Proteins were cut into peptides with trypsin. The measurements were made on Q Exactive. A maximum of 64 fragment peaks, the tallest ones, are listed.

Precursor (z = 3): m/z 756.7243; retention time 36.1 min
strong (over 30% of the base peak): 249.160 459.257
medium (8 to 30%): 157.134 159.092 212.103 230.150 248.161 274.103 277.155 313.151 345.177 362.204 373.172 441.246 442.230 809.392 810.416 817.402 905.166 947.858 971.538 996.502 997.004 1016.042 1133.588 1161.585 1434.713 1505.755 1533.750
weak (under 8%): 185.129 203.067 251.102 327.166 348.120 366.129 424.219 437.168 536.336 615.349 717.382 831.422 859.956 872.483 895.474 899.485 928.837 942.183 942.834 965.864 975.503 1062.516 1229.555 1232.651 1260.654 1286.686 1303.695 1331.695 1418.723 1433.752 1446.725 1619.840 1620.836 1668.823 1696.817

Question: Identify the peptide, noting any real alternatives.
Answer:
#1 LYSDAVWFWRISEGVPNTK - 0.99

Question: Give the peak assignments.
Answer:
  459.257 y4
  249.160 a2
  274.103 int SDA
  248.161 y2
  212.103 int PN
  313.151 int PNT
  277.155 b2
  159.092 W immonium
  442.230 y4-NH3
  810.416 y13^2
  345.177 y3-NH3
  441.246 y4-H2O
  373.172 int SDAV
  997.004 y17^2 isotope
  230.150 y2-H2O
  362.204 y3
  996.502 y17^2
  366.129 int YSD
  615.349 y6
  203.067 int SD
  1433.752 y12
  717.382 y12^2
  1620.836 y13 isotope
  437.168 int YSDA
  895.474 y15^2
  1619.840 y13
  1286.686 y11
  831.422 y8
  251.102 int YS
  348.120 int YSD-H2O
  859.956 y14^2

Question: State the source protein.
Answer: Putative Cytochrome c (NITMOv2_0731, A0A0K2G980), residues 103 to 121.

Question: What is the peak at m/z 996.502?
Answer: The annotation at m/z 996.502 is y17^2, which stands for the last 17 residues (SDAVWFWRISEGVPNTK), charge 2+.

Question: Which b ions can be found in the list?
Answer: b2.